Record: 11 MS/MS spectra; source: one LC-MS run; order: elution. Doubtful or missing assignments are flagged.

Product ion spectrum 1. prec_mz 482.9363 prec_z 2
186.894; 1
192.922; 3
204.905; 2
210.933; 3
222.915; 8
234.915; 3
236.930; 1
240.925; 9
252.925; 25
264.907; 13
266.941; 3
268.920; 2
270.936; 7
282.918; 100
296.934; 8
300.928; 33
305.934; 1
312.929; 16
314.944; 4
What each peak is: no ion series assigned
Rank 1: unidentified
Neutral mass: 963.858 Da

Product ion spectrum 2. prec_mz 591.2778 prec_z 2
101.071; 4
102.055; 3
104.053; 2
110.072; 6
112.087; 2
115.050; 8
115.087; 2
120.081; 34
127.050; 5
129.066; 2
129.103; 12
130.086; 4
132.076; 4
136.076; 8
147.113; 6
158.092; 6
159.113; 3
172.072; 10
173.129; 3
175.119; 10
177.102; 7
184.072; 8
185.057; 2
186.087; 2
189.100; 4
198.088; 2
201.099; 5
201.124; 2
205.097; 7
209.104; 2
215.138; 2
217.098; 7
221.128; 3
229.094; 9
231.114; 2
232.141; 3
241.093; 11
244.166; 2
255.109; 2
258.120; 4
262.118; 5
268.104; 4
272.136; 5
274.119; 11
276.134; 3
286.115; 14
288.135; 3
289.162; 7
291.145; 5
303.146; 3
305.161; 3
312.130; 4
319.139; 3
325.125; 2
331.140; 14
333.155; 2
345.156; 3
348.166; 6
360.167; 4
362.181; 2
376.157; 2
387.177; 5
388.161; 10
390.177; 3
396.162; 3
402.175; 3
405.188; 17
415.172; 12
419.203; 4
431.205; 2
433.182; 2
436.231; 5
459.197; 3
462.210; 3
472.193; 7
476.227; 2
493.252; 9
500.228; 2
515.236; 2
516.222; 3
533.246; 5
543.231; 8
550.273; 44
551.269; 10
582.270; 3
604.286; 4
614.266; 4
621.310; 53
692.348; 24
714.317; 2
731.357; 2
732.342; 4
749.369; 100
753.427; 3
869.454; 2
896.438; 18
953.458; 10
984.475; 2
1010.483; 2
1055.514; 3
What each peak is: no ion series assigned
Rank 1: no confident match
Neutral mass: 1180.541 Da

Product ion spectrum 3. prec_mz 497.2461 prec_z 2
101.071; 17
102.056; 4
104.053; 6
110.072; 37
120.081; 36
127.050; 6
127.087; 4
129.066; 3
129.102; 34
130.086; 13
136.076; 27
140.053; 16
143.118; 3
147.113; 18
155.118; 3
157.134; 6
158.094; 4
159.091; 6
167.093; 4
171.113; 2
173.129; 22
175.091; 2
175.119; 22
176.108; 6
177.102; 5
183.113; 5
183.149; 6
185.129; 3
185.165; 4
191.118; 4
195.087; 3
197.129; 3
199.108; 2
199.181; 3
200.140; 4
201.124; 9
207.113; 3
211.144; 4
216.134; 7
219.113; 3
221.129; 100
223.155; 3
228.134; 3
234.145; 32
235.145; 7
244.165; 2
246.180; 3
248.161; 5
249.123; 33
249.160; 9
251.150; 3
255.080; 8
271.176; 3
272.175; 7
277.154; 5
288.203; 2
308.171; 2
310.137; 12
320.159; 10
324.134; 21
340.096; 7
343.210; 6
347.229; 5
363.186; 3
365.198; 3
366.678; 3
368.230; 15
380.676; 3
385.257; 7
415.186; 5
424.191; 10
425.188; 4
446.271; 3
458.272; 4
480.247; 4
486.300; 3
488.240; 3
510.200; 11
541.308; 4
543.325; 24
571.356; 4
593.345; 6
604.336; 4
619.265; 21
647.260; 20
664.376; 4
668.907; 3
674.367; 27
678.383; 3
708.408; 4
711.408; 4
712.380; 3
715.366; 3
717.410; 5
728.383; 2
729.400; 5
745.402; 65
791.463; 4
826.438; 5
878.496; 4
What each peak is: no ion series assigned
Rank 1: unknown
Neutral mass: 992.478 Da

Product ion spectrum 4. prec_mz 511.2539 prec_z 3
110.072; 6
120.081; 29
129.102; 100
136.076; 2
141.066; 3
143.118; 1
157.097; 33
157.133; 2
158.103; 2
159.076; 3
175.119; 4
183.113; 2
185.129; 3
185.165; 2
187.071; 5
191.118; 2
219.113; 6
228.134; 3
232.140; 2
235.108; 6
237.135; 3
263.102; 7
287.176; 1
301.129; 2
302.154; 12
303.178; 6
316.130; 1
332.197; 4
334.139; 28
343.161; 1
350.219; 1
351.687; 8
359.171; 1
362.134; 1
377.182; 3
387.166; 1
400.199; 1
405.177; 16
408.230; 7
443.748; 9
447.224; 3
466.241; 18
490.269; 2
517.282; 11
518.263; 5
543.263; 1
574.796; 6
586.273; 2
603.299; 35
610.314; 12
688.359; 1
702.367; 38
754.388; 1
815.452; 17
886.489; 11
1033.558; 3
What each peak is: no ion series assigned
Rank 1: no confident match
Neutral mass: 1530.740 Da

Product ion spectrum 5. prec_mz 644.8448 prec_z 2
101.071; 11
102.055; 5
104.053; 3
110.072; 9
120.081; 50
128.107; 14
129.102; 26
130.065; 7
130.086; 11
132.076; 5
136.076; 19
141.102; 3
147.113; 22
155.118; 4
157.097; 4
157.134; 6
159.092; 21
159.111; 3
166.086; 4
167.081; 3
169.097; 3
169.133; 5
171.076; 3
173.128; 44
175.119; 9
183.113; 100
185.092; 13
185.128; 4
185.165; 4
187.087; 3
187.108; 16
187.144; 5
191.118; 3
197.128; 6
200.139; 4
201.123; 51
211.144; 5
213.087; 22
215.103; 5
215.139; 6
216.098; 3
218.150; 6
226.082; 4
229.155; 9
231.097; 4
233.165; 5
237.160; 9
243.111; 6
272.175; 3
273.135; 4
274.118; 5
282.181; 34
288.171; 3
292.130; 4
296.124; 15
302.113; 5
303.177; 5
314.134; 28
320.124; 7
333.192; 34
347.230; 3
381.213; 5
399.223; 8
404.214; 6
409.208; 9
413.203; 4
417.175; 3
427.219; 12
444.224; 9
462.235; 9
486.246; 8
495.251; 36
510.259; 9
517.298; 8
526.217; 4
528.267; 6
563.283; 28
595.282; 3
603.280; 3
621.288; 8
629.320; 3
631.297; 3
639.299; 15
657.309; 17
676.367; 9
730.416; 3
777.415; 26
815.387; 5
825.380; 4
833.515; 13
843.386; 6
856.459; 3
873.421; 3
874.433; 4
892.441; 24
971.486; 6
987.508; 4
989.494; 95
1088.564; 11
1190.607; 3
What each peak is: no ion series assigned
Rank 1: no reliable match
Neutral mass: 1287.675 Da

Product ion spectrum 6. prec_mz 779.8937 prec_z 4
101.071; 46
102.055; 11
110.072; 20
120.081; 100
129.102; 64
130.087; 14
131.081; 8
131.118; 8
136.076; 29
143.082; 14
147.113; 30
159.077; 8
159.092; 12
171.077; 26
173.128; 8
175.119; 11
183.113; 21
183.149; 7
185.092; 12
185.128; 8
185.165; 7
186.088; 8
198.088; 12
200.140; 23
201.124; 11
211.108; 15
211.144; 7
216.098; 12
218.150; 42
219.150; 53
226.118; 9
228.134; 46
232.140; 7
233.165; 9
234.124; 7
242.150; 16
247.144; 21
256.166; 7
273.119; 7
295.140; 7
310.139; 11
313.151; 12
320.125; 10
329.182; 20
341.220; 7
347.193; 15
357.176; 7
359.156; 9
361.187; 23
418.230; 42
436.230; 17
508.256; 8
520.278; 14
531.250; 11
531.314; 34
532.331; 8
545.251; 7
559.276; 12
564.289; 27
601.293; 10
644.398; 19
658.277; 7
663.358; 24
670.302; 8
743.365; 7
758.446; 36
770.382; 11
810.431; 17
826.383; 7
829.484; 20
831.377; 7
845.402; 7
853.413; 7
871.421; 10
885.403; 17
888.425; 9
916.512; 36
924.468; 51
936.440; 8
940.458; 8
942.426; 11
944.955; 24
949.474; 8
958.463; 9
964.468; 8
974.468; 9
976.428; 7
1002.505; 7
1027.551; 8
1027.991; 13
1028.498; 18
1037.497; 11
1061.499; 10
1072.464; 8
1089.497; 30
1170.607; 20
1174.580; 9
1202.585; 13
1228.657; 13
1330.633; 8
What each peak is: no ion series assigned
Rank 1: none found
Neutral mass: 3115.546 Da

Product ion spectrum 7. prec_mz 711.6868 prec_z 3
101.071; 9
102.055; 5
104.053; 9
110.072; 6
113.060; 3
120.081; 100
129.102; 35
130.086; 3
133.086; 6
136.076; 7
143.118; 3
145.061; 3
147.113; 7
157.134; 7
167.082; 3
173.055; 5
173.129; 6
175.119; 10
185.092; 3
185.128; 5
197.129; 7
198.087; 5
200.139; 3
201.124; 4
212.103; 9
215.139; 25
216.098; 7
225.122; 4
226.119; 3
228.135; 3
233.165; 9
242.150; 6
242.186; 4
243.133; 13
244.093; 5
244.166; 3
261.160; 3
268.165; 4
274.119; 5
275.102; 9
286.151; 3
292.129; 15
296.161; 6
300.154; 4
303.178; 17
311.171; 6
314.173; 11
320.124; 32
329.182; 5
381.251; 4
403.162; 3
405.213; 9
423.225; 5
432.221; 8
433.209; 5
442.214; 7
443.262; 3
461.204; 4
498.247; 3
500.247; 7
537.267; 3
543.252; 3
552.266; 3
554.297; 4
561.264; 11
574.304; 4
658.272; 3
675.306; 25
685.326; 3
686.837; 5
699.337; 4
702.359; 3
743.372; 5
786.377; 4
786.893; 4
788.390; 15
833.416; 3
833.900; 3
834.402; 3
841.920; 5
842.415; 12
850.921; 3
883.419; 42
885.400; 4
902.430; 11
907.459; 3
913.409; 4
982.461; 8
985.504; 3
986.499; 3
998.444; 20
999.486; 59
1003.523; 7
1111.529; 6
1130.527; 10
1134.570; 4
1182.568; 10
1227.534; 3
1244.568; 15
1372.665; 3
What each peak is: no ion series assigned
Rank 1: unidentified
Neutral mass: 2132.039 Da

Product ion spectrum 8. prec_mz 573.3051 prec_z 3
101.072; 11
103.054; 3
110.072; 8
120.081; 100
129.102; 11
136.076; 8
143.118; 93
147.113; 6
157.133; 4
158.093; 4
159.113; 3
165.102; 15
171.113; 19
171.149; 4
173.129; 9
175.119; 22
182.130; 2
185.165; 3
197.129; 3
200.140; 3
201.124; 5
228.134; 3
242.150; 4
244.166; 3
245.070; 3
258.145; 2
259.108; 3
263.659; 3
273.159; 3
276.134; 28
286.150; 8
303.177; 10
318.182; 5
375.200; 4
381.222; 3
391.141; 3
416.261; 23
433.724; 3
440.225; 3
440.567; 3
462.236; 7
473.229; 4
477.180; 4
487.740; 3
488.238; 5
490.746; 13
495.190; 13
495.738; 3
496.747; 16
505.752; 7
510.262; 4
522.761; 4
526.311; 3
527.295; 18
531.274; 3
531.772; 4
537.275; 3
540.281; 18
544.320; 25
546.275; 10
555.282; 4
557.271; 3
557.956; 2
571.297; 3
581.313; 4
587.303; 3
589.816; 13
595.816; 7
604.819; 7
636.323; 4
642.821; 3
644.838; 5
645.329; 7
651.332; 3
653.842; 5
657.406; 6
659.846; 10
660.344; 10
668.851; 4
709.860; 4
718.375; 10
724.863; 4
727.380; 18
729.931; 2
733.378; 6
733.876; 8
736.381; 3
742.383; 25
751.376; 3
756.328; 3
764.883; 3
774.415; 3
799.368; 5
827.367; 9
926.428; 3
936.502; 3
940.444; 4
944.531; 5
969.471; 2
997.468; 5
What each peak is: no ion series assigned
Rank 1: unidentified
Neutral mass: 1716.893 Da

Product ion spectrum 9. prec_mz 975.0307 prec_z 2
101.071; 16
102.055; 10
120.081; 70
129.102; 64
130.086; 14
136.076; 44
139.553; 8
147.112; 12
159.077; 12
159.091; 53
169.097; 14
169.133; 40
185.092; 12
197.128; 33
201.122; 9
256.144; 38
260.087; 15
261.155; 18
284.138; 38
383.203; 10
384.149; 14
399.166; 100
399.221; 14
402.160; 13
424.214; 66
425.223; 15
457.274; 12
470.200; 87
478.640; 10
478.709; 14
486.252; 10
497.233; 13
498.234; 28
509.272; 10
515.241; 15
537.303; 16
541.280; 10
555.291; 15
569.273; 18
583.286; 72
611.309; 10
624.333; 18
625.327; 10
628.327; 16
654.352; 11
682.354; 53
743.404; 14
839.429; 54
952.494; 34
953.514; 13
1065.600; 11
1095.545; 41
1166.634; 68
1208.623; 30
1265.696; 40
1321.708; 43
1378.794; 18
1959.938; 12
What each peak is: no ion series assigned
Rank 1: no peptide assigned
Neutral mass: 1948.047 Da

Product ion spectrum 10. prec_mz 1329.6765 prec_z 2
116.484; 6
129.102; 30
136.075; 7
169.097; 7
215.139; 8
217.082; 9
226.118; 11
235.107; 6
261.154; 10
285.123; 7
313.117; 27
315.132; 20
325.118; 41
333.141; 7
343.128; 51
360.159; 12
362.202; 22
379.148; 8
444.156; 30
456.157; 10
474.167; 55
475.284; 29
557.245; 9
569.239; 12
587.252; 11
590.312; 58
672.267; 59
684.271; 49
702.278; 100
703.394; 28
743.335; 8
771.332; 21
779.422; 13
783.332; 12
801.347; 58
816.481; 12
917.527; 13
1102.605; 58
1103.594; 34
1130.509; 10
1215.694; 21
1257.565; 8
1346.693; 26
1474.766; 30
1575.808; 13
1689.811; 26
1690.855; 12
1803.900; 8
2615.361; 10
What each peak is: no ion series assigned
Rank 1: no confident match
Neutral mass: 2657.338 Da

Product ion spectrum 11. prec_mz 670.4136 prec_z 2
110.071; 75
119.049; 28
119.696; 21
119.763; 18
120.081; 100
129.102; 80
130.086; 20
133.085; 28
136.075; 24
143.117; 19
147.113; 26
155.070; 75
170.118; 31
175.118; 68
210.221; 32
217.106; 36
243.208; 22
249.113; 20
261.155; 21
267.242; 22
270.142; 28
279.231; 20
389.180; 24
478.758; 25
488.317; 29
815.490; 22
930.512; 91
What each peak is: no ion series assigned
Rank 1: unidentified
Neutral mass: 1338.813 Da

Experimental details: The origin of the sample is Drosophila melanogaster. The study asks how piRNA precursors from dual-strand clusters in Drosophila ovaries are exported from the nucleus, and identifies Bootlegger and Nxf3 as required factors. Nxf3 was immunoprecipitated from wild-type ovaries and its co-purifying proteins were identified by mass spectrometry. Ovaries from about 100 w1118 flies lysed in RIPA buffer, Nxf3 immunoprecipitated with an antibody on protein A/G magnetic beads, trypsin-digested on beads, analysed on a Q Exactive HF and searched with SequestHT in Proteome Discoverer 2.2. Digestion enzyme: trypsin. MS/MS on Q Exactive HF, fragmentation by HCD.